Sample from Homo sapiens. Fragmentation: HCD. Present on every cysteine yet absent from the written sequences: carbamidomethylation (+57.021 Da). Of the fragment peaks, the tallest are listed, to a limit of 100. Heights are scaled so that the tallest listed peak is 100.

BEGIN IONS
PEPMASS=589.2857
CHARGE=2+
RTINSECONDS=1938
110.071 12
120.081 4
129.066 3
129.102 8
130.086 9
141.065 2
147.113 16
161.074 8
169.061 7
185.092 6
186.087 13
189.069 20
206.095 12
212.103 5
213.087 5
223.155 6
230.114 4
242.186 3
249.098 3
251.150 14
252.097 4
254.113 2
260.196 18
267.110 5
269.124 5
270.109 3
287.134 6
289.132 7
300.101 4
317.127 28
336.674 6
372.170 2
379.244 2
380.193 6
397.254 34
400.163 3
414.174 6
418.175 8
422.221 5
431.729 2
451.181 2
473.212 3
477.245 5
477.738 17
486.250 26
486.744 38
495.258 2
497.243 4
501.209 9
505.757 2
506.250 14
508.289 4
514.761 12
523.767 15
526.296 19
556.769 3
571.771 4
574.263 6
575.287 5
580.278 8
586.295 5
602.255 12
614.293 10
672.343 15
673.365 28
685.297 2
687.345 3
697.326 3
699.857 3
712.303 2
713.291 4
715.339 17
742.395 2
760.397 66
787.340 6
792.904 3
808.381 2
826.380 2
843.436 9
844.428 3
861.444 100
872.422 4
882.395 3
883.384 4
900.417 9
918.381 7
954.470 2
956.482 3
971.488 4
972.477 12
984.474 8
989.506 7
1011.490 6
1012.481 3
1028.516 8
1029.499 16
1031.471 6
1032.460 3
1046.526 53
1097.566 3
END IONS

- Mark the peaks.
  147.11 [y1 +K]; 260.20 [y2 +L]; 397.25 [y3 +H]; 526.30 [y4 +E]; 673.37 [y5 +F]; 760.40 [y6 +S]; 861.44 [y7 +T]; 989.51 [y8 +Q]; 495.26 [y8 2+]; 1046.53 [y9 +G]; 523.77 [y9 2+]; 189.07 [b2 +MG]; 317.13 [b3 +Q]; 418.18 [b4 +T]; 918.38 [b8]; 129.10 [y1-H2O]; 130.09 [y1-NH3]; 242.19 [y2-H2O]; 379.24 [y3-H2O]; 508.29 [y4-H2O]; 843.44 [y7-H2O]; 422.22 [y7-H2O 2+]; 971.49 [y8-H2O]; 972.48 [y8-NH3]; 486.25 [y8-H2O 2+]; 486.74 [y8-NH3 2+]; 1028.52 [y9-H2O]; 1029.50 [y9-NH3]; 514.76 [y9-H2O 2+]; 300.10 [b3-NH3]; 400.16 [b4-H2O]; 451.18 [b8-NH3 2+]; 161.07 [a2]; 289.13 [a3]; 580.28 [p-H2O 2+]; 186.09 [int. GQ]; 212.10 [int. QT-H2O]; 223.16 [int. HL-CO]; 230.11 [int. QT]; 249.10 [int. EH-H2O]; 251.15 [int. HL]; 267.11 [int. EH]; 269.12 [int. GQT-H2O]; 287.13 [int. GQT]; 380.19 [int. EHL]; 414.17 [int. FEH]; 501.21 [int. SFEH]; 110.07 [immonium H]; 120.08 [immonium F]

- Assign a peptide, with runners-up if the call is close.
    MGQTSFEHLK - 99%

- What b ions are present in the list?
  b2, b3, b4 and b8.

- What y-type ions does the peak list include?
  y1, y2, y3, y4, y5, y6, y7, y8 and y9.

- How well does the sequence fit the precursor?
  A theoretical m/z of 589.2871 puts the error at -2.5 ppm.

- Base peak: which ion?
  It is y7 at m/z 861.444: the last 7 residues (TSFEHLK), charge 1+.